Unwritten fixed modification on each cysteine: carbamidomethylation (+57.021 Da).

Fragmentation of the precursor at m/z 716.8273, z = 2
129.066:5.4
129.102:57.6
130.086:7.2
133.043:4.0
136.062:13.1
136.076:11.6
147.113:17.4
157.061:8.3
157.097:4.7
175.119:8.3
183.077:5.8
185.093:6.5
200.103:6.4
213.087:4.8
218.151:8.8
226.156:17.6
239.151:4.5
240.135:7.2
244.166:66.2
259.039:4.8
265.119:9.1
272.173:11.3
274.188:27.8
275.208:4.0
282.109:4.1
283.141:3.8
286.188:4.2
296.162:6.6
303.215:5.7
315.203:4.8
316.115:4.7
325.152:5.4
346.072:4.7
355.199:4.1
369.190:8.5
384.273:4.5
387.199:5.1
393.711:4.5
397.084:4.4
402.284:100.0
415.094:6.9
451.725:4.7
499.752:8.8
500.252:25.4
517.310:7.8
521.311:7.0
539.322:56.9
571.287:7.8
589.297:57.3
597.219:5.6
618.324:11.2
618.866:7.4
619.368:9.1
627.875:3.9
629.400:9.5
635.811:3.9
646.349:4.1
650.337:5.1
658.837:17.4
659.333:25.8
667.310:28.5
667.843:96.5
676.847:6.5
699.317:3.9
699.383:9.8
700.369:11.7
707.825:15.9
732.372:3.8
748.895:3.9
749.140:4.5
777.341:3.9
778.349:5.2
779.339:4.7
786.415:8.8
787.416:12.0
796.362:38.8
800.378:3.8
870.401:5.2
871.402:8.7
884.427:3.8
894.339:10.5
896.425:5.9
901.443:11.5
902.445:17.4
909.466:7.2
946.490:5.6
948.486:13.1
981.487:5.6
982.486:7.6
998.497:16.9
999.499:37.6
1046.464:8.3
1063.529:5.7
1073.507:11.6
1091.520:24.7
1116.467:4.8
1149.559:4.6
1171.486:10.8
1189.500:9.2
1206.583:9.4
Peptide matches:
1. KGNSPNS[Phospho]EPPTPK (likely, 70%)
2. KGNS[Phospho]PNSEPPTPK (unlikely, 25%)
These differ only in where the modification sits.
Observed mass: 1431.640 Da
Fragment matches (top candidate): 129.102 -> y1-18 | 130.086 -> y1-17 | 147.113 -> y1 | 226.156 -> y2-18 | 244.166 -> y2 | 272.173 -> a3 | 283.141 -> b3-17 | 296.162 -> internal-PPT | 369.190 -> b4-18 | 387.199 -> b4 | 521.311 -> y5-18 | 539.322 -> y5 | 667.310 -> b7-98 | 667.843 -> p-98^2 | 707.825 -> p-18^2 | 796.362 -> b8-98 | 894.339 -> b8 | 948.486 -> y9-98 | 1046.464 -> y9 | 1091.520 -> b11-98 | 1116.467 -> y10-17 | 1149.559 -> y11-98 | 1171.486 -> b11-18 | 1189.500 -> b11 | 1206.583 -> y12-98

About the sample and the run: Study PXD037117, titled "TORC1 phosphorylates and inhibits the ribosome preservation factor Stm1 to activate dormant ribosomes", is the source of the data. The study covers Saccharomyces cerevisiae and Homo sapiens. Recorded for this sample: extract: phosphopeptides (Fe(III)-IMAC enrichment). The instrument in this experiment was Orbitrap Fusion Lumos.